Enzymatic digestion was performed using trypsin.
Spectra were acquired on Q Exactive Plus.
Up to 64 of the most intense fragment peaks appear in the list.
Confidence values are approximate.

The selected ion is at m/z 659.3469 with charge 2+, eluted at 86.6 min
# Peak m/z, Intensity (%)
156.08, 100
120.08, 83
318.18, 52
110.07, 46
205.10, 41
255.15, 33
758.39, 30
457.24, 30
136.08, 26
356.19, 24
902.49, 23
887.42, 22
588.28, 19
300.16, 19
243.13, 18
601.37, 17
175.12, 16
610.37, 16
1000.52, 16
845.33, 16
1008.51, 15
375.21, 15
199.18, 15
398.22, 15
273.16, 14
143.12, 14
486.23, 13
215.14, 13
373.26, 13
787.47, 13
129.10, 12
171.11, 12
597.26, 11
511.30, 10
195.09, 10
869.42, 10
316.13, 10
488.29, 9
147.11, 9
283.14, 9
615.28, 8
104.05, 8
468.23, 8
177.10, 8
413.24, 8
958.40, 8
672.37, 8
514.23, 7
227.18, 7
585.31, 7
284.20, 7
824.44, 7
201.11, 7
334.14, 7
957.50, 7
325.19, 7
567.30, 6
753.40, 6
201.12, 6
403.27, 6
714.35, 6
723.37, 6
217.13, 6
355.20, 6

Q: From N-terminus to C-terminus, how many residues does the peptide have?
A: Residue count: 12.

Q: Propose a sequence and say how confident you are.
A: FGILEGLMTTVH (prob. 99%)

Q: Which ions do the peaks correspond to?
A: 156.08 (y1+), 120.08 (imm(F)), 318.18 (b3+), 110.07 (imm(H)), 205.10 (b2+), 255.15 (y2+), 758.39 (y7+), 457.24 (y4+), 356.19 (y3+), 887.42 (y8+), 588.28 (y5+), 300.16 (internal LEG), 243.13 (internal LE), 199.18 (internal IL-CO), 143.12 (internal GI-CO), 215.14 (internal LE-CO), 171.11 (internal GI), 869.42 (y8-H2O+), 316.13 (internal MTT-H2O), 104.05 (imm(M)), 177.10 (a2+), 413.24 (internal GILE), 227.18 (internal IL), 284.20 (internal GIL), 334.14 (internal MTT), 201.12 (internal TV)

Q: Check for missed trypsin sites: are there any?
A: None were missed.

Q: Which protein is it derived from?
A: Glyceraldehyde-3-phosphate dehydrogenase (JEQ12_005215, A0A6P7EQ24), residues 235 to 246; it is shared, with other genes numbering 1.